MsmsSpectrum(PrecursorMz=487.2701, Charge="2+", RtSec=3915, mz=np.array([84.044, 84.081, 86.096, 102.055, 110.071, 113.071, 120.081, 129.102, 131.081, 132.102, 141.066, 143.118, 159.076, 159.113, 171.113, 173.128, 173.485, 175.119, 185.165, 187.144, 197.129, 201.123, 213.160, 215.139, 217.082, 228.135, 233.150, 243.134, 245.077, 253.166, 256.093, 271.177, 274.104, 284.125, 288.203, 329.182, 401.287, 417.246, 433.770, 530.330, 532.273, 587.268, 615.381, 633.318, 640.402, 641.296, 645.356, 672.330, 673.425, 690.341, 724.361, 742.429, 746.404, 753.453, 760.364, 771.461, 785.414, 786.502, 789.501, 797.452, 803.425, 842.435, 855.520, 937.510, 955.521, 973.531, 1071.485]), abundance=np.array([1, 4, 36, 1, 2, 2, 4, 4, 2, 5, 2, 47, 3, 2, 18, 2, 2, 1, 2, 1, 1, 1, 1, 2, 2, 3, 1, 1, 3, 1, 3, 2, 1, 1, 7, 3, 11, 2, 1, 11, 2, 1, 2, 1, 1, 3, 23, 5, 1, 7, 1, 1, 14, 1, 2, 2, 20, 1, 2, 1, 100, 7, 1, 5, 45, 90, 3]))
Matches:
1. GLGTDELRL: high, 99%
Modified residues: none | Calculated mass: 972.5240 Da | Error: +1.7 ppm | Bonds covered: 7 of 8 | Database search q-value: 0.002 | Species: Homo sapiens | Neutral mass: 972.526 Da | Residues whose order the peaks leave open: G1-L2
Annotated peaks:
803.425: y7+
973.531: prec+
143.118: a2+
86.096: imm(L/I)
645.356: y5+
785.414: y7-H2O+
171.113: b2+
746.404: y6+
401.287: y3+
530.330: y4+
842.435: b8+
288.203: y2+
132.102: y1+
228.135: b3+
256.093: int GTD-H2O
329.182: b4+
245.077: int DE
159.076: int GT
271.177: y2-NH3+
141.066: int GT-H2O
131.081: int GT-CO
217.082: int TD
215.139: int EL-CO
84.044: imm(E-H2O)
274.104: int GTD
102.055: imm(E)
243.134: int EL

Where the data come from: The sample was taken from Homo sapiens. There was no protease digestion in this experiment. These spectra were measured on Orbitrap Fusion.